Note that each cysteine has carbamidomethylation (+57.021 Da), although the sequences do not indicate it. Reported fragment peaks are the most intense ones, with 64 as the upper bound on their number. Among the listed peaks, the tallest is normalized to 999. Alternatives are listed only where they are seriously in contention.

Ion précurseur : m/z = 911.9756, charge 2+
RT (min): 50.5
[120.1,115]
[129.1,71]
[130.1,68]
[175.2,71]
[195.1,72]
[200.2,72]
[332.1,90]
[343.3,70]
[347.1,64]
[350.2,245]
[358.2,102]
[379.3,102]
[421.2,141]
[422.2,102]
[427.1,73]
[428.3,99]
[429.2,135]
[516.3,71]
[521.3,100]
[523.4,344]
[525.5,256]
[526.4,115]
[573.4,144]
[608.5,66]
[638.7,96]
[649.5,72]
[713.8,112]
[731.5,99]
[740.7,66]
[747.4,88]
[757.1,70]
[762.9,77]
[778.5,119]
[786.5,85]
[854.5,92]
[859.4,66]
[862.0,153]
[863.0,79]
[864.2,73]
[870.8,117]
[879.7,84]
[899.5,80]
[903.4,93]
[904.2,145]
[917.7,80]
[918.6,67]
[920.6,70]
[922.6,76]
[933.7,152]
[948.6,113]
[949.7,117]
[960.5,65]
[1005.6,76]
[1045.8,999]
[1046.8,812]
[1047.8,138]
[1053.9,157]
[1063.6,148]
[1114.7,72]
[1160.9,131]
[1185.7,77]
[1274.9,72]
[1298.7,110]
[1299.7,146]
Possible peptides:
  DSFAQNDPPGRLPPALK (99%)
Mods: none | Formula: C81H127N23O25 | Calculated mass: 1821.9373 Da
Fragment assignments:
  428.3 y4
  525.5 y5
  948.6 y9
  1045.8 y10
  523.4 y10 2+
  1160.9 y11
  1274.9 y12
  854.5 y16 2+
  350.2 b3
  421.2 b4
  778.5 b7
  1185.7 b11
  1298.7 b12
  332.1 b3-H2O
  175.2 a2
  521.3 a5
  120.1 imm. F
  526.4 y5 isotope
  1046.8 y10 isotope

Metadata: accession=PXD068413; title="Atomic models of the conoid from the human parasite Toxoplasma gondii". The sample material stems from Toxoplasma gondii. Protease for the digest: trypsin. The peptides were measured on Orbitrap Eclipse. Fragments were measured at unit resolution, so match them within 0.5 m/z.